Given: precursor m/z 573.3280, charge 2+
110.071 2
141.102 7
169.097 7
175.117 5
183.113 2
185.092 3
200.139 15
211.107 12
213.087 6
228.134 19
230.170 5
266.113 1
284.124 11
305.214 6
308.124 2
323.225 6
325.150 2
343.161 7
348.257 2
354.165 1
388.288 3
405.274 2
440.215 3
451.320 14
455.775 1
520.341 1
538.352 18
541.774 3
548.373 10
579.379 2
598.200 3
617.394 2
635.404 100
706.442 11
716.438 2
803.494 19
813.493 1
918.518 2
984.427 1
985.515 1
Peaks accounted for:
451.320: y1
538.352: y2
635.404: y3
706.442: y4
803.494: y5
918.518: y6
228.134: b2
343.161: b3
440.215: b4
520.341: y2-H2O
617.394: y3-H2O
211.107: b2-NH3
325.150: b3-H2O
200.139: a2
141.102: internal-PA-CO
169.097: internal-PA
185.092: internal-PS
213.087: internal-DP
284.124: internal-DPA
305.214: intact tag
Putative IDs:
#1 NLDPAPSK[TMTpro] | 99%
PTMs: a TMTpro tag on K8 | Monoisotopic mass: 1144.6413 Da | Matched intensity: 83% | Bond coverage: 6 of 7

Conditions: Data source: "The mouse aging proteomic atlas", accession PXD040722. Organism of origin: Mus musculus. Experimental condition: strain: C57BL/6J; genotype: wild type; mixed in run: ages 6, 15, 24 and 30 months. Protease: trypsin. What were the spectra measured on? Orbitrap Fusion Lumos.